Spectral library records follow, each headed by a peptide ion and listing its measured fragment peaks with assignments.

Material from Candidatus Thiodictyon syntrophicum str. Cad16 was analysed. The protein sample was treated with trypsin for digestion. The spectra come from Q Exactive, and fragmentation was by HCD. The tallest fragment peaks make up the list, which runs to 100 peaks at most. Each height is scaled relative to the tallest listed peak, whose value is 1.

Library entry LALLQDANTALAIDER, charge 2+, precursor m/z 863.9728
• MZ=120.081|INT=0.08
• MZ=121.044|INT=0.08
• MZ=125.056|INT=0.11
• MZ=130.064|INT=0.11
• MZ=135.366|INT=0.10
• MZ=151.955|INT=0.11
• MZ=157.133|INT=0.15 <a_2>
• MZ=171.690|INT=0.11
• MZ=175.119|INT=0.18 <y_1>
• MZ=185.128|INT=0.34 <b_2>
• MZ=253.191|INT=0.18
• MZ=298.212|INT=0.99 <b_3>
• MZ=304.161|INT=0.79 <y_2>
• MZ=323.178|INT=0.13
• MZ=476.387|INT=0.16
• MZ=485.273|INT=0.16
• MZ=588.962|INT=0.19
• MZ=888.471|INT=0.28 <y_8>
• MZ=970.700|INT=0.21
• MZ=991.654|INT=0.18
• MZ=994.030|INT=0.23
• MZ=1002.523|INT=0.28 <y_9>
• MZ=1066.987|INT=0.21
• MZ=1074.559|INT=0.21
• MZ=1112.938|INT=0.19
• MZ=1188.589|INT=1.00 <y_11>
• MZ=1242.784|INT=0.22
• MZ=1282.363|INT=0.24
• MZ=1316.655|INT=0.52 <y_12>
• MZ=1626.586|INT=0.22
Match confidence: almost certain, 99%

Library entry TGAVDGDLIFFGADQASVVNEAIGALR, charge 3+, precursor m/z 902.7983
• MZ=120.081|INT=0.21 <immonium F>
• MZ=120.393|INT=0.02
• MZ=121.307|INT=0.02
• MZ=129.066|INT=0.03 <int(GA)>
• MZ=133.060|INT=0.03
• MZ=153.367|INT=0.03
• MZ=159.076|INT=0.06 <b_2>
• MZ=169.146|INT=0.02
• MZ=171.112|INT=0.02 <int(AV)>
• MZ=171.148|INT=0.04
• MZ=175.118|INT=0.18 <y_1>
• MZ=205.097|INT=0.03 <int(FG)>
• MZ=210.879|INT=0.03
• MZ=212.102|INT=0.04 <b_3-H2O>
• MZ=213.086|INT=0.05
• MZ=228.134|INT=0.03 <int(GAV)>
• MZ=230.113|INT=0.51 <b_3>
• MZ=236.063|INT=0.02
• MZ=239.235|INT=0.02
• MZ=244.092|INT=0.28 <int(DQ)>
• MZ=245.075|INT=0.03
• MZ=246.741|INT=0.02
• MZ=267.148|INT=0.06
• MZ=269.124|INT=0.04
• MZ=271.175|INT=0.05 <y_2-NH3>
• MZ=285.641|INT=0.03
• MZ=288.202|INT=0.15 <y_2>
• MZ=301.186|INT=0.05 <a_4>
• MZ=315.129|INT=0.15 <int(ADQ)>
• MZ=329.180|INT=0.03 <b_4>
• MZ=343.161|INT=0.05 <int(VNE)>
• MZ=350.758|INT=0.03
• MZ=352.164|INT=0.12 <int(FFG)>
• MZ=359.239|INT=0.05 <y_3>
• MZ=367.121|INT=0.03
• MZ=372.150|INT=0.06 <int(GADQ)>
• MZ=391.160|INT=0.07 <int(FGAD)>
• MZ=401.166|INT=0.06 <int(DGDL)>
• MZ=410.263|INT=0.03
• MZ=416.261|INT=0.66 <y_4>
• MZ=416.623|INT=0.03
• MZ=437.941|INT=0.04
• MZ=442.229|INT=0.05 <int(VVNE)>
• MZ=444.208|INT=0.05 <b_5>
• MZ=514.250|INT=0.05
• MZ=519.218|INT=0.13
• MZ=520.692|INT=0.04
• MZ=529.344|INT=0.26 <y_5>
• MZ=538.227|INT=0.05
• MZ=590.255|INT=0.05
• MZ=598.245|INT=0.16 <b_7-H2O>
• MZ=600.382|INT=0.41 <y_6>
• MZ=616.256|INT=0.07 <b_7>
• MZ=633.307|INT=0.04
• MZ=666.285|INT=0.07
• MZ=685.810|INT=0.04
• MZ=701.347|INT=0.04 <a_8>
• MZ=711.331|INT=0.16 <b_8-H2O>
• MZ=729.342|INT=0.18 <b_8>
• MZ=729.423|INT=0.17 <y_7>
• MZ=743.357|INT=0.05
• MZ=806.345|INT=0.07
• MZ=824.412|INT=0.14 <b_9-H2O>
• MZ=842.425|INT=0.31 <b_9>
• MZ=843.468|INT=0.84 <y_8>
• MZ=854.431|INT=0.07
• MZ=878.429|INT=0.05
• MZ=942.533|INT=1.00 <y_9>
• MZ=971.470|INT=0.04
• MZ=972.483|INT=0.05
• MZ=989.490|INT=0.20 <b_10>
• MZ=994.704|INT=0.05
• MZ=1008.501|INT=0.05
• MZ=1041.604|INT=0.36 <y_10>
• MZ=1118.554|INT=0.05 <b_11-H2O>
• MZ=1128.635|INT=0.65 <y_11>
• MZ=1136.554|INT=0.12 <b_11>
• MZ=1199.669|INT=0.28 <y_12>
• MZ=1327.726|INT=0.06 <y_13>
• MZ=1734.381|INT=0.04
• MZ=1782.312|INT=0.05
• MZ=1805.550|INT=0.05
• MZ=1838.784|INT=0.05
• MZ=2048.735|INT=0.06
• MZ=2493.792|INT=0.06
• MZ=2499.168|INT=0.05
• MZ=2526.059|INT=0.05
• MZ=2710.958|INT=0.05
Match confidence: almost certain, 99%